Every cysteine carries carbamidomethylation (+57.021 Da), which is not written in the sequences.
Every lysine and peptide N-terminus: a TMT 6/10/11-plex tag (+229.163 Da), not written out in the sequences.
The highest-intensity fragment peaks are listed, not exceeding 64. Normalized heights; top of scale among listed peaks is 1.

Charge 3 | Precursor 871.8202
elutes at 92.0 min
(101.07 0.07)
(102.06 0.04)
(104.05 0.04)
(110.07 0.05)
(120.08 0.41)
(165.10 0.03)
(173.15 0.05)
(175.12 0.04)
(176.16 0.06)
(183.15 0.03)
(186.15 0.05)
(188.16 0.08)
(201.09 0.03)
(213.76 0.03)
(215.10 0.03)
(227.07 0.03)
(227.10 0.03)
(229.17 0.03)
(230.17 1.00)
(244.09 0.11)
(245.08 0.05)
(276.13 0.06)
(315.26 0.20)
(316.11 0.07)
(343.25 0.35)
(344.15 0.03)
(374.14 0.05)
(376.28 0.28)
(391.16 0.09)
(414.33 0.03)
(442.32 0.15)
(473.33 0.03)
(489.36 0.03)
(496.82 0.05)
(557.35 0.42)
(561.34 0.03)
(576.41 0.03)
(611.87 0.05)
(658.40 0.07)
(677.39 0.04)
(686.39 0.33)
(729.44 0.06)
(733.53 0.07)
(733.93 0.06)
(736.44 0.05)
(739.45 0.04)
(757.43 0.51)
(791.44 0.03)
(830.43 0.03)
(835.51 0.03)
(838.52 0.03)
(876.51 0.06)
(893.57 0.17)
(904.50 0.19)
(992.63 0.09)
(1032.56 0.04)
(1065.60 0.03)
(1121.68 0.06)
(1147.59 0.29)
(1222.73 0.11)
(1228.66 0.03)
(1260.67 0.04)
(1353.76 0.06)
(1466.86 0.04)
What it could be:
- LVDEAFQDLMTEVCKK 0.99
Modified residues: only the fixed ones | Error: +8.6 ppm | Explained intensity: 87% | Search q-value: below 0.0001 | From protein: Myomesin-1 (Myom1, Q62234) | Observed mass: 2612.439 Da
Fragment matches:
- 230.17: whole tag
- 757.43: b5
- 557.35: b3
- 120.08: imm F
- 343.25: b1
- 686.39: b4
- 1147.59: b8
- 376.28: y1
- 315.26: a1
- 904.50: b6
- 893.57: y3
- 442.32: b2
- 244.09: internal-QD
- 1222.73: y6
- 992.63: y4
- 391.16: internal-FQD
- 101.07: imm Q
- 658.40: a4
- 316.11: internal-DEA
- 733.53: y2
- 1121.68: y5
- 733.93: y8^2
- 876.51: a6
- 1353.76: y7
- 276.13: internal-FQ
- 729.44: a5
- 611.87: y6^2
- 496.82: y4^2
- 245.08: internal-DE
- 1032.56: b7
- 1260.67: b9
- 677.39: y7^2
- 102.06: imm E
- 104.05: imm M
- 1466.86: y8
- 791.44: y9^2
- 414.33: a2
- 561.34: y5^2
- 227.07: internal-DE-H2O
- 344.15: internal-VDE
- 201.09: internal-EA
- 215.10: internal-VD

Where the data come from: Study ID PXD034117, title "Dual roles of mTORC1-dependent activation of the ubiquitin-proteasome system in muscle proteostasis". The sample comes from Mus musculus. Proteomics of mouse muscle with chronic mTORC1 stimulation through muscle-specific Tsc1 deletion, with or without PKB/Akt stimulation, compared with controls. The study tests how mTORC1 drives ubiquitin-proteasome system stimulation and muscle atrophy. Digestion enzyme: trypsin. Note that the instrument was Q Exactive HF.